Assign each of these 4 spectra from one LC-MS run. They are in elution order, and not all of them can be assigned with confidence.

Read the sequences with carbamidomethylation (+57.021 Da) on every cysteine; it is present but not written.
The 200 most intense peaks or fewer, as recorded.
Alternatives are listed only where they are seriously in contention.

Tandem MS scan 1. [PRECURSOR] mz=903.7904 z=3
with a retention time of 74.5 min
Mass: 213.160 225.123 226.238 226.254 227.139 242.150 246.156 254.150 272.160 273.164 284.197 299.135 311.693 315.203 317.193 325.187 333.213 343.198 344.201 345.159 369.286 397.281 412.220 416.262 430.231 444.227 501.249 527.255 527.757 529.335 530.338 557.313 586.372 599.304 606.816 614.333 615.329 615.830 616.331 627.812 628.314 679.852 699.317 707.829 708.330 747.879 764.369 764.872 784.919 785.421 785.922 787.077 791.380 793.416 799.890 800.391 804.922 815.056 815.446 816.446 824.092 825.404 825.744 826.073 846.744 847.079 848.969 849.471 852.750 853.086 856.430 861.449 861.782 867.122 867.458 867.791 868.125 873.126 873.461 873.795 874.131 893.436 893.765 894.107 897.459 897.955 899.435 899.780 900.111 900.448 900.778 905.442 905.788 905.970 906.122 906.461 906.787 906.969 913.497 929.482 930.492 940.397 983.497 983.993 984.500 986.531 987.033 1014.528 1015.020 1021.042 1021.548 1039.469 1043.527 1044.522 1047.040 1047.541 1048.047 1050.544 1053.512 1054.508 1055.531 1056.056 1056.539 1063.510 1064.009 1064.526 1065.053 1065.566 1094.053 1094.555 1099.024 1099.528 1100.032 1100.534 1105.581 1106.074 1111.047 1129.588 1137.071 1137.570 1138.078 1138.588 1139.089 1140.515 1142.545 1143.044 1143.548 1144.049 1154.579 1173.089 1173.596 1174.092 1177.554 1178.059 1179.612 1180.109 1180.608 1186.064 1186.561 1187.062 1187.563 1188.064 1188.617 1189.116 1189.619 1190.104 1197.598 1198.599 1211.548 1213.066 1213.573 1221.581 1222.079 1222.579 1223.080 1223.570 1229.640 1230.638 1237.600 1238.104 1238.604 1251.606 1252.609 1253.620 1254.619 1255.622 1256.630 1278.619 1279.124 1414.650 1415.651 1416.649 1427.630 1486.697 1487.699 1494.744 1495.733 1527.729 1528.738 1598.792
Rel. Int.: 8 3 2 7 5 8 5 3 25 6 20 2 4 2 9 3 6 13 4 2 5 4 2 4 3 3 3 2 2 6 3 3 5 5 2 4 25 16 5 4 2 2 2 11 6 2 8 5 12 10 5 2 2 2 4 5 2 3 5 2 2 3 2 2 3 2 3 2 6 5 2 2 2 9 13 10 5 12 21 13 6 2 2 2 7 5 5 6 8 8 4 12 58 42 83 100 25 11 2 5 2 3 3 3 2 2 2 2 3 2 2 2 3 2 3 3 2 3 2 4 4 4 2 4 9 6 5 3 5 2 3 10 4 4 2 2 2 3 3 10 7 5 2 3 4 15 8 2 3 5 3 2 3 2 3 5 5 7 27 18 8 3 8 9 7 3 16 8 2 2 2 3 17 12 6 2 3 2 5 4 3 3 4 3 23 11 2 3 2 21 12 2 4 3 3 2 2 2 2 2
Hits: no reliable match

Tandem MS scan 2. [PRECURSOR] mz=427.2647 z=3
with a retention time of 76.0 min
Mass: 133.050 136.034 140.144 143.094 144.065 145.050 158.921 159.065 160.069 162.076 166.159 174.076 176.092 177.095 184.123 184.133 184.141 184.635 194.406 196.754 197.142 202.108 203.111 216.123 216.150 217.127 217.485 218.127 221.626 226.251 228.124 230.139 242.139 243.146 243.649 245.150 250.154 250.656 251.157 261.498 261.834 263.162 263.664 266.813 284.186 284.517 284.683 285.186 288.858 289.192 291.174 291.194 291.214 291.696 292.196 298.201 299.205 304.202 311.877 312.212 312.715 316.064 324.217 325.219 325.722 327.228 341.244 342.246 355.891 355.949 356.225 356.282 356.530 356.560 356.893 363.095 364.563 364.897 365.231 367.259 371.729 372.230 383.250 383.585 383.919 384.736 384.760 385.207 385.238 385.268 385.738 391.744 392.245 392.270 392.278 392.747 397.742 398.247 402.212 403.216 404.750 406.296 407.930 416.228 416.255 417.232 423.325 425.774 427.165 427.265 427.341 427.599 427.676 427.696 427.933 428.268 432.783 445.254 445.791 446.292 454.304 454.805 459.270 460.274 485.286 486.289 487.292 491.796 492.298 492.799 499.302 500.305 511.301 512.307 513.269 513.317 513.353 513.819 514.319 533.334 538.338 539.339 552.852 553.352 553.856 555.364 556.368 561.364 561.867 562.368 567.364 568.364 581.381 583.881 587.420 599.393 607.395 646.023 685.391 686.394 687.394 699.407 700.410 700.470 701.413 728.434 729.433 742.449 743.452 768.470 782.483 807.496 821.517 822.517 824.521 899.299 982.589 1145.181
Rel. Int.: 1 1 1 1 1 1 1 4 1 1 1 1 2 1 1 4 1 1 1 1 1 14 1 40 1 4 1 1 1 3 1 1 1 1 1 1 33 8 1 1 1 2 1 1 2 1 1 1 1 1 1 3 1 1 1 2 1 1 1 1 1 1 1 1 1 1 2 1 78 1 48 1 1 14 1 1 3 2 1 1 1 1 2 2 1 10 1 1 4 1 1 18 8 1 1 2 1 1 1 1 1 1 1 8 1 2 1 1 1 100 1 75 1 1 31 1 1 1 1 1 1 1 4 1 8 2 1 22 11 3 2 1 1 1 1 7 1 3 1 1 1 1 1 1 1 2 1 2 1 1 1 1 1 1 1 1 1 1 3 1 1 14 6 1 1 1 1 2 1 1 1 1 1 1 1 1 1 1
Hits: no peptide assigned

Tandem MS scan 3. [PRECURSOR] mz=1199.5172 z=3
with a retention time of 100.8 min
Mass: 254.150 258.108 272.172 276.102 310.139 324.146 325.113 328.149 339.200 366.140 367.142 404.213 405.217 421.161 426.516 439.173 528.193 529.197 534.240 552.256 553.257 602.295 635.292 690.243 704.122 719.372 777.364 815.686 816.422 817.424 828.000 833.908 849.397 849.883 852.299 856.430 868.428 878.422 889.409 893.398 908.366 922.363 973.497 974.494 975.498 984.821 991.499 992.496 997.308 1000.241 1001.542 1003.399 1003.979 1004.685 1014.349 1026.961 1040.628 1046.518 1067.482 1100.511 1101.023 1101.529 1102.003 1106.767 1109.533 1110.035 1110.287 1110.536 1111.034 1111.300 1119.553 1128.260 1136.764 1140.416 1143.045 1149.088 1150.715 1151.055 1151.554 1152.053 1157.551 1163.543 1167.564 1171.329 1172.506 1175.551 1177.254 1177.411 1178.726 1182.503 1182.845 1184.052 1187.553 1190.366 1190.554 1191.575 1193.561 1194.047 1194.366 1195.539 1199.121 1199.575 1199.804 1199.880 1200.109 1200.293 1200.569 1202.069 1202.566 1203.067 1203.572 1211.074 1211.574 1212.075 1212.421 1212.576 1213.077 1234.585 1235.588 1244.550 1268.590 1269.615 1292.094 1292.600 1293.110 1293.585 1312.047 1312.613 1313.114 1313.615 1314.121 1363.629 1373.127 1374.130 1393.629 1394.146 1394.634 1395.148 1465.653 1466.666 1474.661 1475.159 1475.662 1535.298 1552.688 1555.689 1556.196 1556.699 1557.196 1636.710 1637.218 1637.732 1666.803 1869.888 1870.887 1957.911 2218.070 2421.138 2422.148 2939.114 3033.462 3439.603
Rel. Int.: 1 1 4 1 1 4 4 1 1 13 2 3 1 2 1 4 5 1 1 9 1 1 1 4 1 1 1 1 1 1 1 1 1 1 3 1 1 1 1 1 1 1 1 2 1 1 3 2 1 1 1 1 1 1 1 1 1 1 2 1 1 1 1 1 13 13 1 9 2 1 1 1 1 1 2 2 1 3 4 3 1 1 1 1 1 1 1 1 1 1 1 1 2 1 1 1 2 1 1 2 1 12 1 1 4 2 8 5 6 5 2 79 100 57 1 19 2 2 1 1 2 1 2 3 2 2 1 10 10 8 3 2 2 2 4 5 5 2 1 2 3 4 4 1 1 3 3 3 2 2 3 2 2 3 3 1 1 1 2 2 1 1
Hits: no reliable match

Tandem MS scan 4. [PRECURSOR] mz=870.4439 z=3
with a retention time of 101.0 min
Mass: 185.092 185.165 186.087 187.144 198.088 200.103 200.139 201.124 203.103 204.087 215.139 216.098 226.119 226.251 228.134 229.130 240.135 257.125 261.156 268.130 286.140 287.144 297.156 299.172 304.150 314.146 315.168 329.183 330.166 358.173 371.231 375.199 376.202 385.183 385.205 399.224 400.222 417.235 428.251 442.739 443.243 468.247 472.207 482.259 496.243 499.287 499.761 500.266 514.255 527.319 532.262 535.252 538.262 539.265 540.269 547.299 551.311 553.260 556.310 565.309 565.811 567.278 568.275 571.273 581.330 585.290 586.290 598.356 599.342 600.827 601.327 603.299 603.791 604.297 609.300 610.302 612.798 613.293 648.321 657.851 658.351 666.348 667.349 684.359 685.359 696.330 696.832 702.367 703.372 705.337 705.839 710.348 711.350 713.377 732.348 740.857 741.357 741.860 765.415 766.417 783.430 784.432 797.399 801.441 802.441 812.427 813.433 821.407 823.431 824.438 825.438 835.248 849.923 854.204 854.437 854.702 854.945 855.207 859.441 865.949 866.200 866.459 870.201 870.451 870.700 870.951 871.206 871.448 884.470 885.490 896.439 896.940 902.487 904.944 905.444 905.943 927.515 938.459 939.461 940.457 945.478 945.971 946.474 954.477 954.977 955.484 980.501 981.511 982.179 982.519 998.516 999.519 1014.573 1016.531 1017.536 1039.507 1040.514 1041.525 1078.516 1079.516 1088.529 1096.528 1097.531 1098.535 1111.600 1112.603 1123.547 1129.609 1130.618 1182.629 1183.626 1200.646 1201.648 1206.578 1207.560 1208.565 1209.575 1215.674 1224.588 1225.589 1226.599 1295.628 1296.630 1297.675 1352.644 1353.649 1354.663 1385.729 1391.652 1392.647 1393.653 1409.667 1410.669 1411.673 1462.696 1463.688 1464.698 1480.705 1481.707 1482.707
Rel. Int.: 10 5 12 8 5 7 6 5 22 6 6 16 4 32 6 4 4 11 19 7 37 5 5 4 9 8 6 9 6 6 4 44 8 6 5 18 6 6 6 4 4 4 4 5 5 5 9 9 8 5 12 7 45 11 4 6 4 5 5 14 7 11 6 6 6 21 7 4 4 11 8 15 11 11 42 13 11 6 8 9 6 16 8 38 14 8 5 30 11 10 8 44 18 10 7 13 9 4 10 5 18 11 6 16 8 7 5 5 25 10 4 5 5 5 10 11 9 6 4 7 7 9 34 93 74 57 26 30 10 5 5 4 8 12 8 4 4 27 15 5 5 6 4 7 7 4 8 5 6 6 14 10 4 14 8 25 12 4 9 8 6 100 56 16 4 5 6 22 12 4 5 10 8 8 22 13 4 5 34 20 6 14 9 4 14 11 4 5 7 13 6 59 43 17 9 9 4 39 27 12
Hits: not identified

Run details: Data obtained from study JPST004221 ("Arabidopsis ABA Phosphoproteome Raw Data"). The specimen is from Arabidopsis thaliana. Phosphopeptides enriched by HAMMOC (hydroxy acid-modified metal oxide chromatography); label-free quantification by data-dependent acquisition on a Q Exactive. Sample conditions: strain: Col-0; genotype: wild type; material: shoot; treatment: abscisic acid (ABA); dose: 50 µM; time: 90 min; extract: phosphopeptide enrichment (HAMMOC). For digestion, trypsin was used. Fragment spectra were generated by HCD and measured on Q Exactive.